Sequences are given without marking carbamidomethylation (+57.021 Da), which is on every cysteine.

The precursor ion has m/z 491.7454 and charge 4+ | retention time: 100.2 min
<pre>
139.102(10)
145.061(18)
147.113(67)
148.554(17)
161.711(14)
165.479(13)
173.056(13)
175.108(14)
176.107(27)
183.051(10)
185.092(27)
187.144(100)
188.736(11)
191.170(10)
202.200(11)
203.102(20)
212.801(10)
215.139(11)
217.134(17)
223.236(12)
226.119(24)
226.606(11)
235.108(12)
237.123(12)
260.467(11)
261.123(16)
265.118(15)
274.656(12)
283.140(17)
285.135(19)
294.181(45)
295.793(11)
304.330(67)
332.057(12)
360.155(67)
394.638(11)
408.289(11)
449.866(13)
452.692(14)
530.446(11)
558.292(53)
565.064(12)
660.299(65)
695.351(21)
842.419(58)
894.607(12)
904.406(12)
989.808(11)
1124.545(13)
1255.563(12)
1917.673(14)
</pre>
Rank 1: GDKPFDFTTLFHTYFK [good, 90%]
Formula: C96H130N20O25
Calculated mass: 1962.9516 Da
Error: +0.5 ppm
Explained intensity: 38%
Backbone bonds with an ion: 7 of 15
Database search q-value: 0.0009
Observed mass: 1962.952 Da
Order taken from the database: G1-D2, K3-D6, F7-L10, T13-Y14
Fragment ions: {"a2": 145.061, "y1": 147.113, "b2": 173.056, "b3-H2O": 283.140, "y2": 294.181, "internal PFD": 360.155, "y4": 558.292, "b6": 660.299, "y5": 695.351, "y6": 842.419}

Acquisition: The protease used was trypsin. The experiment used Q Exactive as its mass spectrometer.